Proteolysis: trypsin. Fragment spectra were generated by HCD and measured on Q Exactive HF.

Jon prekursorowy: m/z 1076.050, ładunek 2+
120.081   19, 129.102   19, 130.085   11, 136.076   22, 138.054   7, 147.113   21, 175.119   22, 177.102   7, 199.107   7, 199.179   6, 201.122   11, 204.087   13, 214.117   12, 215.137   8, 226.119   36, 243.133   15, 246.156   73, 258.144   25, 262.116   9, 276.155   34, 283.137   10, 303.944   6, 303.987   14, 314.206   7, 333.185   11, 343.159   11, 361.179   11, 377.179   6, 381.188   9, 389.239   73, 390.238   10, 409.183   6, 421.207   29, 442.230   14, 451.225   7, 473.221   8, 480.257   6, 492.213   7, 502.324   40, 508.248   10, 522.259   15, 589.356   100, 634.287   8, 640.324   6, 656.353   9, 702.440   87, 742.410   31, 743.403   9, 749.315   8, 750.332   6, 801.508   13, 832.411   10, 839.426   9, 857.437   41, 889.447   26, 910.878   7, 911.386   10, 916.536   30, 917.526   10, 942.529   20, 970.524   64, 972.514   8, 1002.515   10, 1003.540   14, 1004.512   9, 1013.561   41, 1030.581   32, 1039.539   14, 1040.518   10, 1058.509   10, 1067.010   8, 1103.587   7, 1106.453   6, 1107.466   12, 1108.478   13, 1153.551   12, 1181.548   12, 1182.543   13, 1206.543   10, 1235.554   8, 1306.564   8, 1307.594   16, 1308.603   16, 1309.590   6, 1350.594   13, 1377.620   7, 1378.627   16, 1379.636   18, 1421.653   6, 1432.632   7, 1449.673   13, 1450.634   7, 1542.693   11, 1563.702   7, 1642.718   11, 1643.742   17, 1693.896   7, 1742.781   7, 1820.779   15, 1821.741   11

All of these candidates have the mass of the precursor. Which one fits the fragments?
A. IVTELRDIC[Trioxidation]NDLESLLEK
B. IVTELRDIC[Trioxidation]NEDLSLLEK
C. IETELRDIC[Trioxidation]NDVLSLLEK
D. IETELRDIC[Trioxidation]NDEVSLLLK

Answer: C, IETELRDIC[Trioxidation]NDVLSLLEK.

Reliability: 0.90
Annotated peaks: {"y1": 147.113, "y2": 276.155, "y3": 389.239, "y4": 502.324, "y5": 589.356, "y6": 702.440, "y7": 801.508, "y8": 916.536, "y9": 1030.581, "b2": 243.133, "b4": 473.221, "b6": 742.410, "b7": 857.437, "b8": 970.524, "b10": 1235.554, "b11": 1350.594, "y1-H2O": 129.102, "y1-NH3": 130.085, "y2-H2O": 258.144, "y9-NH3": 1013.561, "b7-H2O": 839.426, "b12-NH3": 1432.632, "a2": 215.137, "a8": 942.529, "internal LS": 201.122, "internal LSL": 314.206, "internal NDVL": 442.230}